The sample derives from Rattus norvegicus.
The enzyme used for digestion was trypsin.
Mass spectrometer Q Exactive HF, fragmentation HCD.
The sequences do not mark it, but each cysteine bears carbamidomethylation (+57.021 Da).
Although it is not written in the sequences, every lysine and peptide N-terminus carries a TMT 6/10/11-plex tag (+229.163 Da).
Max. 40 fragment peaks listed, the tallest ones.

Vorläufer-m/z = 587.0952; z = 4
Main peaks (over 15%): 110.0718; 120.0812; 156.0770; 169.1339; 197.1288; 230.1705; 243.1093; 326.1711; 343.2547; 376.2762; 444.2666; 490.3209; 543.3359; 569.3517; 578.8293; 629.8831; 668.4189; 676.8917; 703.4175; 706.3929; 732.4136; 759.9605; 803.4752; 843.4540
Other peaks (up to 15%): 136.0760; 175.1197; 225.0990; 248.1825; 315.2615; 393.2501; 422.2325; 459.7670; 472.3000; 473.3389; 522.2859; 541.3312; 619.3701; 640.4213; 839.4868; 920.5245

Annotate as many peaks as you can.
376.28: y1 +K
490.32: y2 +N
619.37: y3 +E
706.39: y4 +S
843.45: y5 +H
422.23: y5++
522.29: y7++ +TV
578.83: y8++ +L
676.89: y10++ +PV
839.49: y13++ +PVE
343.25: b1 +L
569.35: b3 +PE
668.42: b4 +V
732.41: y11-H2O++
315.26: a1
640.42: a4
169.13: internal VP-CO
197.13: internal VP
225.10: internal HS
326.17: internal PEV
110.07: imm H
230.17: tag ion

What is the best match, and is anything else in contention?
LPEVPVEPVLTVHSENK
Confidence: 99%

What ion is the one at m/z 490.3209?
m/z 490.3209 is assigned as y2, that is, the last 2 residues (NK), charge 1+.